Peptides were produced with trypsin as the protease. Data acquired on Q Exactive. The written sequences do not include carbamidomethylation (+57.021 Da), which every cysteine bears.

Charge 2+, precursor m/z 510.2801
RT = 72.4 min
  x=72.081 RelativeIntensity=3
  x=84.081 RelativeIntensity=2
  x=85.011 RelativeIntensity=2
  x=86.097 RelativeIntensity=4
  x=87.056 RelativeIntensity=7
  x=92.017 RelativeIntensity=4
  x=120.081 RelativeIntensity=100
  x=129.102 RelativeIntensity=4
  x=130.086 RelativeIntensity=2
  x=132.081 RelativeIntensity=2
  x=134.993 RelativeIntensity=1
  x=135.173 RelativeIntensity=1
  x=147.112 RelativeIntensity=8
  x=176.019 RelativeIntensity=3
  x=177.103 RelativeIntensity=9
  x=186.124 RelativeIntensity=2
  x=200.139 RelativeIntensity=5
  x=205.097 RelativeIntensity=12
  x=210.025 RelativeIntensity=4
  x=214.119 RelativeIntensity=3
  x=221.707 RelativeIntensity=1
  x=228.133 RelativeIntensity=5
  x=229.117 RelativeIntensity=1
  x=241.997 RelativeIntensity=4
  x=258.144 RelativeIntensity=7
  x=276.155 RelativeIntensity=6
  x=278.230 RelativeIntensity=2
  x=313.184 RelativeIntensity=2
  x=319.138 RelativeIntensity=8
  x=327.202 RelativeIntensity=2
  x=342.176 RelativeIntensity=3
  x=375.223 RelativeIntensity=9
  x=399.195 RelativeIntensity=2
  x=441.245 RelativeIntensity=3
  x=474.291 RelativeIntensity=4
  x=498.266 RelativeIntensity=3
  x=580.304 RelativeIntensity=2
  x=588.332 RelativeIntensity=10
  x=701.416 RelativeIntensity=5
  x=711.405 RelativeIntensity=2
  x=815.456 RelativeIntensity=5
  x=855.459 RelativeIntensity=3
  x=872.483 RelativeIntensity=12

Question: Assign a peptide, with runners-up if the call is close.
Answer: {"FGNINVVEK": "99%"}

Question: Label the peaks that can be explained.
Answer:
* 147.112 = y1
* 276.155 = y2
* 375.223 = y3
* 474.291 = y4
* 588.332 = y5
* 701.416 = y6
* 815.456 = y7
* 872.483 = y8
* 205.097 = b2
* 319.138 = b3
* 129.102 = y1-H2O
* 130.086 = y1-NH3
* 258.144 = y2-H2O
* 855.459 = y8-NH3
* 177.103 = a2
* 186.124 = NV-CO internal
* 200.139 = NI-CO internal
* 214.119 = NV internal
* 228.133 = NI internal
* 229.117 = VE internal
* 313.184 = NVV internal
* 327.202 = INV internal
* 342.176 = NIN internal
* 399.195 = GNIN internal
* 441.245 = NINV internal
* 72.081 = immonium V
* 84.081 = immonium K-NH3
* 86.097 = immonium L/I
* 87.056 = immonium N
* 120.081 = immonium F

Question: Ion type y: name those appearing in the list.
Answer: y1, y2, y3, y4, y5, y6, y7 and y8.

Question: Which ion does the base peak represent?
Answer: The peak at m/z 120.081 comes from immonium F, that is, the immonium ion of phenylalanine.

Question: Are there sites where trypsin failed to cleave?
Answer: Zero missed sites.